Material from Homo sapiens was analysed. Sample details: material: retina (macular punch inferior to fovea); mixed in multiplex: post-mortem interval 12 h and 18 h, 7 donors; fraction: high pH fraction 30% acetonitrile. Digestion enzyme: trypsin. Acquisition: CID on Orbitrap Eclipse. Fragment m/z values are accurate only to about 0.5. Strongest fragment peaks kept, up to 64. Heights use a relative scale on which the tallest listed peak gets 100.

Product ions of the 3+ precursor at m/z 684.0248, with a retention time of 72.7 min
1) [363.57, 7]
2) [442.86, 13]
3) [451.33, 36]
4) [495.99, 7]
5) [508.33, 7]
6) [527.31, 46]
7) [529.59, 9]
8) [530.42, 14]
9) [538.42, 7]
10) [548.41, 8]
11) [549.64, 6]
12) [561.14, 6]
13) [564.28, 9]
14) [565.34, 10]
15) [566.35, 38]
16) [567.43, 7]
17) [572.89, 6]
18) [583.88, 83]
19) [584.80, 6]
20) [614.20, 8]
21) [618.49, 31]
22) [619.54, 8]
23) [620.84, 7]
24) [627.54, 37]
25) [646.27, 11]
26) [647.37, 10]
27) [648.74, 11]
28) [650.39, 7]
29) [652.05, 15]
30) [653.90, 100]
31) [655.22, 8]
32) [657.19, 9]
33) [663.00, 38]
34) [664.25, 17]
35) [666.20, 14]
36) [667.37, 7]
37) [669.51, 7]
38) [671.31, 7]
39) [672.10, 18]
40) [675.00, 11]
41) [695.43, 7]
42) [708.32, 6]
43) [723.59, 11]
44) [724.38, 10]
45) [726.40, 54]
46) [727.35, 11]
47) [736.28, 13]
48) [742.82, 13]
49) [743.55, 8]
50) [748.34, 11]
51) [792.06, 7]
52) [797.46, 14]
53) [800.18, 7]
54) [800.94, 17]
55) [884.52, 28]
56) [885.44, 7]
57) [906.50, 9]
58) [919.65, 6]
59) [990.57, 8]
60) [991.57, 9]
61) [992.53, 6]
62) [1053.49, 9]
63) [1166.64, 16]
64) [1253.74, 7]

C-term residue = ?
K = lysine.

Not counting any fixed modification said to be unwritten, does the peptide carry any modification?
Yes, a TMTpro tag on the N-terminus, carbamidomethylation on C10 and a TMTpro tag on K12.

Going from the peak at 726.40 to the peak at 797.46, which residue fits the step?
With a residue mass of 71.04, alanine (A) matches the gap of 71.06.

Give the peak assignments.
  451.33 y1 +K[TMTpro]
  566.35 y2 +D
  726.40 y3 +C[Carbamidomethyl]
  797.46 y4 +A
  884.52 y5 +S
  442.86 y5 2+
  572.89 y7 2+ +FL
  695.43 b3 +[TMTpro]-ENF
  906.50 b5 +PN
  1053.49 b6 +F
  527.31 b6 2+
  1166.64 b7 +L
  583.88 b7 2+
  1253.74 b8 +S
  627.54 b8 2+
  663.00 b9 2+ +A
  708.32 y3-H2O
  620.84 y8-H2O 2+
  669.51 y9-H2O 2+
  618.49 b8-H2O 2+
  653.90 b9-H2O 2+
  564.28 y7-NH3 2+ or y7-H2O 2+
  742.82 b10 2+ or y10-H2O 2+
  567.43 y2 13C
  727.35 y3 13C
  885.44 y5 13C

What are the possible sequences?
[TMTpro]-ENFPNFLSAC[Carbamidomethyl]DK[TMTpro]
How sure: secure, 99%

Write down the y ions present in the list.
y1, y2, y3, y4, y5 and y7.

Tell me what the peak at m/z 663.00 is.
It is b9 2+ at m/z 663.00: the first 9 residues (ENFPNFLSA), charge 2+.